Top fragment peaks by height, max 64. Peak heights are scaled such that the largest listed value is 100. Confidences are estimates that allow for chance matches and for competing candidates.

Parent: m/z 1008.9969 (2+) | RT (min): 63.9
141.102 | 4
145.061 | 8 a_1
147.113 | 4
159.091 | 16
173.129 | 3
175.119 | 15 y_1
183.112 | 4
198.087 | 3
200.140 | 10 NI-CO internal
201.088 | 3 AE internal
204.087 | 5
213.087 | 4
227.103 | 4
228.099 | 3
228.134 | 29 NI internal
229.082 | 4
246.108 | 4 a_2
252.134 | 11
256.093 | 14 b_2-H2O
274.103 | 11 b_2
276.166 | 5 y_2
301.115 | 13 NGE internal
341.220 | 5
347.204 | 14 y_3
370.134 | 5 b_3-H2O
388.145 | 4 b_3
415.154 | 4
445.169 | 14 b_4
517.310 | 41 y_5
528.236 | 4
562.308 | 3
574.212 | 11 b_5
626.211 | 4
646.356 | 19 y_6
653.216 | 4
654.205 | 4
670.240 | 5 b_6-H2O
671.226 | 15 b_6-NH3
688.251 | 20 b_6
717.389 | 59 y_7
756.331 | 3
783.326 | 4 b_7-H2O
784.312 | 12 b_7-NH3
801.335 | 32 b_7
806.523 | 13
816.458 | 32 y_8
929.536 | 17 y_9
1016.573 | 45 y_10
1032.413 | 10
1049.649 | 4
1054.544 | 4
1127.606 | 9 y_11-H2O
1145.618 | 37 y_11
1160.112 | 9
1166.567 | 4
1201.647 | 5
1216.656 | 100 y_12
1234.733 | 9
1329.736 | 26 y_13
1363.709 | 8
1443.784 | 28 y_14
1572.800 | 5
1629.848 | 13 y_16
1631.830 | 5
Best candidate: D[+57.0215]TNGENIAESLVAEGLATR
Conf.: very weak, 35%
Other possibilities: [+57.0215]-DTNGENIAESLVAEGLATR (very weak, 35%); anything else (very weak, 30%)

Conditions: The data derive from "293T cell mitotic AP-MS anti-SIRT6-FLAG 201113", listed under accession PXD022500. Derived from Homo sapiens. The sample: strain: HEK293T; material: cells; treatment: paclitaxel (mitotic arrest); time: mitosis; medium: DMEM with 10% fetal bovine serum; extract: anti-FLAG immunoprecipitation, in-gel digest. Proteins were cut into peptides with trypsin. Instrument used: Q Exactive HF. Fragmentation used: HCD.